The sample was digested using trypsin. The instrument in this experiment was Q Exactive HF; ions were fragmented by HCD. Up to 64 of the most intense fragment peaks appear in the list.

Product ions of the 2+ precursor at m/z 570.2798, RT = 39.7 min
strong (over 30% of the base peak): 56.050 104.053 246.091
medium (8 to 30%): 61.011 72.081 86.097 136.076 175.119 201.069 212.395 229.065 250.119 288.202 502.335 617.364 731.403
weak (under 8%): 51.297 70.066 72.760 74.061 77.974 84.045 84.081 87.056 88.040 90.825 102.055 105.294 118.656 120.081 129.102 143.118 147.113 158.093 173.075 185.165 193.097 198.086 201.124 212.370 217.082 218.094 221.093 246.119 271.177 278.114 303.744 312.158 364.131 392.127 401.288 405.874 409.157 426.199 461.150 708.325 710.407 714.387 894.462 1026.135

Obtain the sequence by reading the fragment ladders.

Precursor record: m/z 570.2798 | charge 2+ | neutral mass 1138.545 Da.

The y ladder begins at 19.018 (water plus a proton) and is read from the C-terminus:
y1 175.119: +156.101 = R
y2 288.202: +113.083 = L/I
y3 401.288: +113.086 = L/I
y4 502.335: +101.047 = T
y5 617.364: +115.029 = D
y6 731.403: +114.039 = N
y7 894.462: +163.059 = Y
Step from the last y ion to MH+: 245.09 = a gap that may be M + N (this step gives no order)

b ladder, starting at 1.007 for a proton, read from the N-terminus:
b2 246.091: +245.084 = a gap that may be M + N (this step gives no order)
b3 409.157: +163.066 = Y

Together the steps give <245.084>YNDTLLR, with each open stretch written as its mass. Any L could be I.

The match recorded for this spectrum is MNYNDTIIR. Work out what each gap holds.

- MN: calculated 245.083, observed 245.084
Peptide mass: 1138.544 Da (calculated).

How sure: high
Peak annotations:
| m/z | ion |
|---|---|
| 175.12 | y1 |
| 288.20 | y2 |
| 401.29 | y3 |
| 502.34 | y4 |
| 617.36 | y5 |
| 731.40 | y6 |
| 894.46 | y7 |
| 246.09 | b2 |
| 409.16 | b3 |
| 158.09 | y1-NH3 |
| 271.18 | y2-NH3 |
| 714.39 | y6-NH3 |
| 229.07 | b2-NH3 |
| 392.13 | b3-NH3 |
| 218.09 | a2 |
| 217.08 | internal DT |
| 250.12 | internal NY-CO |
| 278.11 | internal NY |
| 74.06 | imm. T |
| 86.10 | imm. L/I |
| 87.06 | imm. N |
| 88.04 | imm. D |
| 104.05 | imm. M |
| 136.08 | imm. Y |